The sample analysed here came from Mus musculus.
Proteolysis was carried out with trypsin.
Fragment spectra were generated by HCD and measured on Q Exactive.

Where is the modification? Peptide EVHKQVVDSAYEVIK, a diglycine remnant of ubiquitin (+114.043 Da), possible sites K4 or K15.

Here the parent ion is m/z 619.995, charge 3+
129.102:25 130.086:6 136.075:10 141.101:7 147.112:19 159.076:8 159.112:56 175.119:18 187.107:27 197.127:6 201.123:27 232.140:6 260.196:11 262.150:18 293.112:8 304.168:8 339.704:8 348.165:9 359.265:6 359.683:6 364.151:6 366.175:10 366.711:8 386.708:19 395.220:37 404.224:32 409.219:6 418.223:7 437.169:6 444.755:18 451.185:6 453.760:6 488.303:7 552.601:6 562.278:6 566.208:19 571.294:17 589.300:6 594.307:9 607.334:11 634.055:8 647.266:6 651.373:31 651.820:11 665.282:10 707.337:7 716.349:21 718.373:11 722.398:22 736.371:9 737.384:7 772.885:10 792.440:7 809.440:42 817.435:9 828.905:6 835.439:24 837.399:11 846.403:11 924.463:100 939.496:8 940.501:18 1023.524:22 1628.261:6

Answer: K4 (EVHK[GG]QVVDSAYEVIK). Supporting ion data: y5 at 651.373, y7 at 809.440 and y8 at 924.463. Fit: K4, not K15.

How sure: 99%
Fragment ions:
m/z 924.463: y8
m/z 809.440: y7
m/z 651.373: y5
m/z 201.123: a2
m/z 129.102: y1-H2O
m/z 835.439: b6
m/z 722.398: y6
m/z 1023.524: y9
m/z 147.112: y1
m/z 260.196: y2
m/z 366.175: b3
m/z 136.075: Y immonium
m/z 736.371: b5
m/z 817.435: b6-H2O
m/z 348.165: b3-H2O
m/z 159.076: internal SA
m/z 293.112: internal YE
m/z 488.303: y4
m/z 418.223: b6^2+
m/z 130.086: y1-NH3
m/z 409.219: b6-H2O^2+
m/z 359.683: b5-H2O^2+
m/z 359.265: y3
m/z 364.151: internal AYE